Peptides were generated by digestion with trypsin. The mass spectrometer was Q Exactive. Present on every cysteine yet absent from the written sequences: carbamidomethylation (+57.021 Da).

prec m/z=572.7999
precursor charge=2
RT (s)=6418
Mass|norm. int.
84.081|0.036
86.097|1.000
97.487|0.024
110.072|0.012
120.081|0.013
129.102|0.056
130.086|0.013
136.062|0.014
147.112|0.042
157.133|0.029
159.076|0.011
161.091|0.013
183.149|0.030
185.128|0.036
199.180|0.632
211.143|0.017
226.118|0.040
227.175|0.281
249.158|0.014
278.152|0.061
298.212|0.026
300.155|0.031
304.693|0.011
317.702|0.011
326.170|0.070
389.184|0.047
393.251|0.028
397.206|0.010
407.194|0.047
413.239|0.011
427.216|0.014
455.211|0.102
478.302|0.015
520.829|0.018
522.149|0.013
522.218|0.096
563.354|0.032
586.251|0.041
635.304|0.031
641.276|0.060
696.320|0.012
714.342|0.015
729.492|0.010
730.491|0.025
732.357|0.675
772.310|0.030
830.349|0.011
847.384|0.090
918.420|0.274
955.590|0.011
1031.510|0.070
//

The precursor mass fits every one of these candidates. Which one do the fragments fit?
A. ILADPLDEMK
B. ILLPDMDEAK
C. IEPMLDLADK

The answer is A. b and y ion matches: 12 for A, 4 for B and 2 for C.

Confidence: 99%
Peak assignments: 84.08 [immonium K-NH3], 86.10 [immonium L/I], 129.10 [y1-H2O], 130.09 [y1-NH3], 147.11 [y1], 157.13 [internal-LA-CO], 183.15 [internal-PL-CO], 185.13 [internal-LA], 199.18 [a2], 211.14 [internal-PL], 227.18 [b2], 278.15 [y2], 298.21 [b3], 300.16 [internal-LAD], 326.17 [internal-DPL], 389.18 [y3-H2O], 397.21 [internal-LADP], 407.19 [y3], 413.24 [b4], 455.21 [internal-PLDE], 522.22 [y4], 586.25 [internal-PLDEM], 635.30 [y5], 714.34 [y6-H2O], 732.36 [y6], 830.35 [y7-NH3], 847.38 [y7], 918.42 [y8], 1031.51 [y9]